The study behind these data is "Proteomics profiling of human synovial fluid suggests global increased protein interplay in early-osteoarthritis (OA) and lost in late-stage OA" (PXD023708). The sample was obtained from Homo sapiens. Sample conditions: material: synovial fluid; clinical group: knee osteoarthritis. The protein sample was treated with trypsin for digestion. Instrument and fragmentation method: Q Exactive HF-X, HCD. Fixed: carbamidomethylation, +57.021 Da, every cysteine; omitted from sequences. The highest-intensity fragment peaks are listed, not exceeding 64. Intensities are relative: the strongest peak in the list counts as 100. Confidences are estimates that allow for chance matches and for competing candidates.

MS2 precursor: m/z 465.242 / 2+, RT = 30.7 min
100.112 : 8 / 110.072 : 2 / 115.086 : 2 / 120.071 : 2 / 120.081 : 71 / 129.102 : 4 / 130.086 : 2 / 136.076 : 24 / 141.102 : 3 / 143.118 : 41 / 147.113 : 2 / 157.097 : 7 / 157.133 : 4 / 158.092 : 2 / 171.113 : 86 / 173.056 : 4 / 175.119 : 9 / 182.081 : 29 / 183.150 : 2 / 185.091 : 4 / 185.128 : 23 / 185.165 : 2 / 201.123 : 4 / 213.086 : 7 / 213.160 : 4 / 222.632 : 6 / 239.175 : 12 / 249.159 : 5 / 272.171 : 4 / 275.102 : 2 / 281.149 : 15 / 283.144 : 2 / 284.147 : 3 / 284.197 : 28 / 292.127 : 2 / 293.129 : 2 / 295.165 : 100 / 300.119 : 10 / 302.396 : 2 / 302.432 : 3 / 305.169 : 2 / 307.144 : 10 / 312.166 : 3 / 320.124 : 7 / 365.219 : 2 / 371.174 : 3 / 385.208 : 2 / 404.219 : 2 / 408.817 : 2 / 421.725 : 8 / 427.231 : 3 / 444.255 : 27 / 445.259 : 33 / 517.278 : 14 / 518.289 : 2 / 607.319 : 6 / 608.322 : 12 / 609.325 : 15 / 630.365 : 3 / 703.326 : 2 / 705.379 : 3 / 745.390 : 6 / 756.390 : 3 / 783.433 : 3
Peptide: SPDLPICK, fairly confident
Intensity explained: 10% | Measured neutral mass: 928.469 Da | Order not fixed by the main ion series: P5-I6
Marked peaks:
y1: 147.11
y2: 307.14
y4: 517.28
y5: 630.37
y6: 745.39
y7²⁺: 421.73
b2: 185.09
b3: 300.12
y1-H2O: 129.10
y1-NH3: 130.09
a2: 157.10